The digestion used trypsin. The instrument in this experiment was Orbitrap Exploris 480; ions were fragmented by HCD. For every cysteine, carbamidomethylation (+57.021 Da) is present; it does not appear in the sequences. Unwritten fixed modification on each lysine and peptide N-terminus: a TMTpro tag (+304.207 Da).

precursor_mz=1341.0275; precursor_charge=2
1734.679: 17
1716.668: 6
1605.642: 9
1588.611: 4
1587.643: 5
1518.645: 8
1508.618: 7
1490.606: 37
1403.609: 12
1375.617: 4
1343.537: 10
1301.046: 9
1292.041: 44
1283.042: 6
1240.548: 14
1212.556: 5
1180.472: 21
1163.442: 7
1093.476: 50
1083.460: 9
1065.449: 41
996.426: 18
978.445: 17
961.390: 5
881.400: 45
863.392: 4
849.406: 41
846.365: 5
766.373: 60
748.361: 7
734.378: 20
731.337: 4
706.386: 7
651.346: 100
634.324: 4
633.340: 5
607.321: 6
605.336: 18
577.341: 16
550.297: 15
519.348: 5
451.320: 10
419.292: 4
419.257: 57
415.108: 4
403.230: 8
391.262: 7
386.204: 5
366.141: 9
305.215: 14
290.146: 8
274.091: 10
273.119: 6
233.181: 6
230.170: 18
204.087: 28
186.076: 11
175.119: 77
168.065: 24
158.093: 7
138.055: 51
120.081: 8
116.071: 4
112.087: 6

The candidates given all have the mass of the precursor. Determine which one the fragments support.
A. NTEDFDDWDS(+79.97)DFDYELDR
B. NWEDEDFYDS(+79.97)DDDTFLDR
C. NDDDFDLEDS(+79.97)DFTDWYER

B. Totals of matched b and y ions: 4 for A, 17 for B and 2 for C.

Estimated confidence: confident
Annotation: [(112.087, "immonium R-NH3"), (120.081, "immonium F"), (158.093, "y1-NH3"), (175.119, "y1"), (273.119, "y2-NH3"), (290.146, "y2"), (305.215, "whole tag"), (386.204, "y3-NH3"), (391.262, "a1"), (403.230, "y3"), (419.257, "b1"), (550.297, "y4"), (577.341, "a2"), (605.336, "b2"), (633.340, "y5-H2O"), (634.324, "y5-NH3"), (651.346, "y5"), (706.386, "a3"), (734.378, "b3"), (748.361, "y6-H2O"), (766.373, "y6"), (849.406, "b4"), (863.392, "y7-H2O"), (881.400, "y7"), (978.445, "b5"), (996.426, "y8"), (1065.449, "y9-H3PO4"), (1093.476, "b6"), (1180.472, "y10-H3PO4"), (1212.556, "a7"), (1240.548, "b7"), (1292.041, "prec-H3PO4^2+"), (1343.537, "y11-H3PO4"), (1375.617, "a8"), (1403.609, "b8"), (1490.606, "y12-H3PO4"), (1518.645, "b9"), (1587.643, "b10-H3PO4"), (1605.642, "y13-H3PO4"), (1734.679, "y14-H3PO4")]